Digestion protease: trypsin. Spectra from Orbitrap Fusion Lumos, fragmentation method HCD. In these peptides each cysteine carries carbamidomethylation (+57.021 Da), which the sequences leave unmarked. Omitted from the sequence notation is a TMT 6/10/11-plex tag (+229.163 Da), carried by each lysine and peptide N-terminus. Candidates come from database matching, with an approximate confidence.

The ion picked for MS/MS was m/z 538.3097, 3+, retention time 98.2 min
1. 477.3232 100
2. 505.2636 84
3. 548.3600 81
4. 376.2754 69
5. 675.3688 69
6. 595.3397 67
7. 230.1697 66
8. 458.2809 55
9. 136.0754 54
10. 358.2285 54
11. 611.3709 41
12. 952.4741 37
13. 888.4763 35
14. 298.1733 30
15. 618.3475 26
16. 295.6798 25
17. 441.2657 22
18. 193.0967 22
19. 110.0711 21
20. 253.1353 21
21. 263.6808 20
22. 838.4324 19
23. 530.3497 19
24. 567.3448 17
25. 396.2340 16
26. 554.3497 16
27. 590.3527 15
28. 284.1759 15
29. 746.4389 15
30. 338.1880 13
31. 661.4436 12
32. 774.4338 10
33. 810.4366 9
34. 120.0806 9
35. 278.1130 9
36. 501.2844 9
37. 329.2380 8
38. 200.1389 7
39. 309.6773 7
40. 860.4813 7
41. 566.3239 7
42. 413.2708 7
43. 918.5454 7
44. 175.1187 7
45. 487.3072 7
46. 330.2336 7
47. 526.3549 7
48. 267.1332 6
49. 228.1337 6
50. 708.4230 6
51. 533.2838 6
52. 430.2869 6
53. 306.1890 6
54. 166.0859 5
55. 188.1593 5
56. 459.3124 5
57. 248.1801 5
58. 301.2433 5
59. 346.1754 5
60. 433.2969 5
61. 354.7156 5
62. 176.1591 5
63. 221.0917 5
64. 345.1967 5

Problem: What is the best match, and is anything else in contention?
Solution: QM[+15.9949]IGYNLATK, 99%

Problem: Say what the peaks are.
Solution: 376.2754 [y_1]; 477.3232 [y_2]; 548.3600 [y_3]; 661.4436 [y_4]; 358.2285 [b_1]; 505.2636 [b_2]; 618.3475 [b_3]; 675.3688 [b_4]; 838.4324 [b_5]; 952.4741 [b_6]; 459.3124 [y_2-H2O]; 530.3497 [y_3-H2O]; 441.2657 [b_2-CH4SO]; 554.3497 [b_3-CH4SO]; 611.3709 [b_4-CH4SO]; 774.4338 [b_5-CH4SO]; 888.4763 [b_6-CH4SO]; 330.2336 [a_1]; 590.3527 [a_3]; 810.4366 [a_5]; 193.0967 [internal GY-CO]; 200.1389 [internal NL-CO]; 221.0917 [internal GY]; 228.1337 [internal NL]; 278.1130 [internal YN]; 136.0754 [imm Y]; 230.1697 [whole tag]